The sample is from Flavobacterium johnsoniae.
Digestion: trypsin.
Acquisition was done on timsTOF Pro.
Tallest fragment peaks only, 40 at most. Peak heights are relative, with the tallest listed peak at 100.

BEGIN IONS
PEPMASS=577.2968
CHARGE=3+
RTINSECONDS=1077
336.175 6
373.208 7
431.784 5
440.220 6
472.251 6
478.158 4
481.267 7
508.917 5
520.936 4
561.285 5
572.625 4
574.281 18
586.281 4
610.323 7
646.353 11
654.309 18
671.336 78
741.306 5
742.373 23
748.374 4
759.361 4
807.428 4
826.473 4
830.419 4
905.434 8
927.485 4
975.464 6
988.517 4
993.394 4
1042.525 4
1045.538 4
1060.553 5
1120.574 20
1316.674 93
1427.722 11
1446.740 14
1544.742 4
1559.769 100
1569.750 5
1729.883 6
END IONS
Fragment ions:
373.21,y3
574.28,y5
671.34,y6
336.18,y6^2
742.37,y7
905.43,y8
1120.57,y10
1316.67,y12
1559.77,y14
610.32,b6
988.52,b9
654.31,y6-NH3
1427.72,y13-H2O
807.43,b8-H2O
1042.53,b10-NH3
1729.88,p
646.35,internal PVKSYA
Proposed peptide: AVNEPVKSYAPNSPEK [confident, 99%]
PTMs: none
Calculated mass: 1728.8683 Da
Precursor error: +0.2 ppm
Share of listed intensity explained: 78%
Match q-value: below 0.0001
Order not fixed by the main ion series: A1-V2, N3-E4, P5-V6, K7-S8, N12-S13, P14-K16